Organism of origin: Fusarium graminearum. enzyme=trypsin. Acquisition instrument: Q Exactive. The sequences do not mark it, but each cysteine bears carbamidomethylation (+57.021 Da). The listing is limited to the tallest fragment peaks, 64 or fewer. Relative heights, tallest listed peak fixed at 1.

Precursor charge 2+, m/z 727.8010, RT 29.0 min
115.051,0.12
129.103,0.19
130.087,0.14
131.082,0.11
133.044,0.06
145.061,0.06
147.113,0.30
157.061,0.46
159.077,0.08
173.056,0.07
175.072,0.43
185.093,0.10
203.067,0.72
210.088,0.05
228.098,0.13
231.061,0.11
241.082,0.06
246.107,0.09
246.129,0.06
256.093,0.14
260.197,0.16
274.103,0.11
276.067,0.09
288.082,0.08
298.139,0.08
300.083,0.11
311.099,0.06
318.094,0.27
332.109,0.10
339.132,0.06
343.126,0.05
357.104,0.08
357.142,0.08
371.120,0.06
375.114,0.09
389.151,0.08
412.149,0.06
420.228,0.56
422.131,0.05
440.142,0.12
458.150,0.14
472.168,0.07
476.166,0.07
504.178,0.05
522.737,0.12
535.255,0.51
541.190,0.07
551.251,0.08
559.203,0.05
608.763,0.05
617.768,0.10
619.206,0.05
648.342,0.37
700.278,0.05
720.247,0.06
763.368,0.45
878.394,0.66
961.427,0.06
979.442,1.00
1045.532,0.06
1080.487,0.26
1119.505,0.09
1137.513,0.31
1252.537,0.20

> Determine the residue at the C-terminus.
K = lysine.

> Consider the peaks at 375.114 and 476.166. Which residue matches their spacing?
The two peaks differ by 101.052; this matches threonine (T), residue mass 101.048.

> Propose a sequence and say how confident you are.
SDDGTTDDIDCLK, 99%

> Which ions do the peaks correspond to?
y(1)-H2O (129.10), y(1)-NH3 (130.09), internal GT-CO (131.08), immonium C(cam) (133.04), internal DG-CO (145.06), y(1) (147.11), internal GT (159.08), internal DG (173.06), a(2) (175.07), b(2) (203.07), internal DD (231.06), internal DGT-H2O (256.09), y(2) (260.20), internal DGT (274.10), internal DC (276.07), internal DDG (288.08), b(3)-H2O (300.08), b(3) (318.09), internal TDD (332.11), b(4)-H2O (357.10), b(4) (375.11), internal IDC (389.15), y(3) (420.23), b(5)-H2O (458.15), b(5) (476.17), internal DIDC (504.18), y(4) (535.26), b(6)-H2O (559.20), y(11)-H2O++ (617.77), y(5) (648.34), y(6) (763.37), y(7) (878.39), y(8)-H2O (961.43), y(8) (979.44), y(9) (1080.49), y(10)-H2O (1119.51), y(10) (1137.51), y(11) (1252.54)

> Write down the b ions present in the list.
b2, b3, b4 and b5.